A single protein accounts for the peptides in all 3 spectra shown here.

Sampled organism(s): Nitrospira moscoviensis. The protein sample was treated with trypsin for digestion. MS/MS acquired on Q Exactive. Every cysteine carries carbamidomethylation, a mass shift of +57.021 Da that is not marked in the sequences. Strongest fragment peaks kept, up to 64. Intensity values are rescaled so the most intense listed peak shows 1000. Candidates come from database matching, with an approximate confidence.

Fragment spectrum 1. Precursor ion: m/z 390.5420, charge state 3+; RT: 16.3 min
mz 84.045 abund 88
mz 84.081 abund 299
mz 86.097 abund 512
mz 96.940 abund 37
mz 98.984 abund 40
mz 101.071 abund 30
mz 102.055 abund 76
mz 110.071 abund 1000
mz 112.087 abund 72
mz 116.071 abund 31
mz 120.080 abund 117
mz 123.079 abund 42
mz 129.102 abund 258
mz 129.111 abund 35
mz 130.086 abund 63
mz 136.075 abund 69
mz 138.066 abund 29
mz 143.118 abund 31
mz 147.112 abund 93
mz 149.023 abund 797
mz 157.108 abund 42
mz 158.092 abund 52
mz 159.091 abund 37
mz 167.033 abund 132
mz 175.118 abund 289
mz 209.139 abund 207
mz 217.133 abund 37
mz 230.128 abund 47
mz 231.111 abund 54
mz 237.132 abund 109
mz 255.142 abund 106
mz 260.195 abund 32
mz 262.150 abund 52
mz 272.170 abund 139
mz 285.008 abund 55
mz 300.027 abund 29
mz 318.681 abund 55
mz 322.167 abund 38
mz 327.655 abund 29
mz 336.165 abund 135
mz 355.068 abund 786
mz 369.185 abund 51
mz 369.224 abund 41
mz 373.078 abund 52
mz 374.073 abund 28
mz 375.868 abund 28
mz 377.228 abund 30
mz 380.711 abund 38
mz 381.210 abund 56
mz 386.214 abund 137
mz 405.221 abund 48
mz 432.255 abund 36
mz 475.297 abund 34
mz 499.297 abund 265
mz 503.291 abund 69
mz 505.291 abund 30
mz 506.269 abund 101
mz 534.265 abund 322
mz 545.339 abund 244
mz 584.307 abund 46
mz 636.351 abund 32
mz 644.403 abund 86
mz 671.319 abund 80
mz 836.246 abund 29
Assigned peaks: y1 +R 175.118, y2 +P 272.170, y3 +N 386.214, y4 +L 499.297, y5 +H 636.351, y5^2 318.681, b3 +RFT 405.221, b4 +E 534.265, b5 +H 671.319, b5^2 336.165, y1-18 157.108, y1-17 158.092, y2-17 255.142, y3-17 369.185, b5-17^2 327.655, a3 377.228, a4 506.269, E-18 immonium 84.045, L/I immonium 86.097, E immonium 102.055, H immonium 110.071, R-17 immonium 112.087, F immonium 120.080
Candidate peptides:
1. RFTEHLNPR, 99%

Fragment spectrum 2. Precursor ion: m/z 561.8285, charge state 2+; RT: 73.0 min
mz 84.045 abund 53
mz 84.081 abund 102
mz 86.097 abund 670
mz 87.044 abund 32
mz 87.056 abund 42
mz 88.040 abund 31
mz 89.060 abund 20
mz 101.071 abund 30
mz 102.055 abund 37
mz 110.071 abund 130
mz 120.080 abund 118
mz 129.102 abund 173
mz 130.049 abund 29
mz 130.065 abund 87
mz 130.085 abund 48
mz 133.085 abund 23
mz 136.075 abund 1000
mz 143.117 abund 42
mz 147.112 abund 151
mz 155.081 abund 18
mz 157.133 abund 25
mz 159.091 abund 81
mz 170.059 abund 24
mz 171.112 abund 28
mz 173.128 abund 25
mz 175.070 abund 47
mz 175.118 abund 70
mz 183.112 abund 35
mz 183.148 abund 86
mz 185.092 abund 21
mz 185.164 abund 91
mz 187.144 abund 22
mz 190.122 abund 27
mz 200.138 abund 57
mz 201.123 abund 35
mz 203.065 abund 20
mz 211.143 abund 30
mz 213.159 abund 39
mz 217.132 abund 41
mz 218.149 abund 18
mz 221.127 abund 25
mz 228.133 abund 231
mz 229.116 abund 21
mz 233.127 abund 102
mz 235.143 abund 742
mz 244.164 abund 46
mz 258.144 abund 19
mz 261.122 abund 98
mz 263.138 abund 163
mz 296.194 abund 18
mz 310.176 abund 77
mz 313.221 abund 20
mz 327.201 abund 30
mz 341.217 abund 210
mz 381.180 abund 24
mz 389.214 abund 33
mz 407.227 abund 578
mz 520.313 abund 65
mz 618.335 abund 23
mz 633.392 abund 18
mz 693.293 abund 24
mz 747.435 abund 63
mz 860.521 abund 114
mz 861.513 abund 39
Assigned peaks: y1 +K 147.112, y2 +Y 310.176, y3 +P 407.227, y4 +L 520.313, y5 +L 633.392, y6 +N 747.435, y7 +L 860.521, b2 +YV 263.138, y1-18 129.102, y1-17 130.085, y3-18 389.214, a2 235.143, internal-LP-28 183.148, internal-VL-28 185.164, internal-LN-28 200.138, internal-LP 211.143, internal-VL 213.159, internal-LN 228.133, internal-PY-28 233.127, internal-PY 261.122, internal-VLN 327.201, internal-LNL 341.217, K-17 immonium 84.081, L/I immonium 86.097, N immonium 87.056, Y immonium 136.075
Candidate peptides:
1. YVLNLLPYK, 99%

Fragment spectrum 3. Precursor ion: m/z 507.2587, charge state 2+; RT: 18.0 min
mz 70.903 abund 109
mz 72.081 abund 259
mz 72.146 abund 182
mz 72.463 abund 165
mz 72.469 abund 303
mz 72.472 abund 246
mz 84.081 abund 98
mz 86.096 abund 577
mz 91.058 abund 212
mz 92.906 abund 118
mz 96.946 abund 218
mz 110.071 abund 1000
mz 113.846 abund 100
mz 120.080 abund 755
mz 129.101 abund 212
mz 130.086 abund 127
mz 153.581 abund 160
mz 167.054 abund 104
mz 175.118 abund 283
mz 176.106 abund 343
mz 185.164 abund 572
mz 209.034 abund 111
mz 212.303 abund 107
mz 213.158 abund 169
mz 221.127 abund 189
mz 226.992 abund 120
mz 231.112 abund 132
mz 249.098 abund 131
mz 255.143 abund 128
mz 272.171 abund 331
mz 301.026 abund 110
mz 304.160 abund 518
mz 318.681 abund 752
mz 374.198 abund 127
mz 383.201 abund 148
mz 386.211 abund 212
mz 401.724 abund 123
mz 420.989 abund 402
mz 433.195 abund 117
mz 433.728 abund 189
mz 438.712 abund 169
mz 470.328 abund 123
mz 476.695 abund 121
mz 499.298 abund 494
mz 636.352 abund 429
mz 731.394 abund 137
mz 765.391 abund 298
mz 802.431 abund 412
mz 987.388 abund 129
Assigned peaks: y1 +R 175.118, y2 +P 272.171, y3 +N 386.211, y4 +L 499.298, y5 +H 636.352, y5^2 318.681, y6 +E 765.391, y6^2 383.201, y7^2 +T 433.728, y2-17 255.143, y6-18^2 374.198, b2-18 231.112, a2 221.127, L/I immonium 86.096, H immonium 110.071, F immonium 120.080
Candidate peptides:
1. FTEHLNPR, 99%

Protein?
ADP/GDP-polyphosphate phosphotransferase (NITMOv2_3951, A0A0K2GHC4).

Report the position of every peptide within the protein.
RFTEHLNPR (135-143), FTEHLNPR (136-143), YVLNLLPYK (301-309).

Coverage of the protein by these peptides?
Of 337 residues, they cover 18 (5%).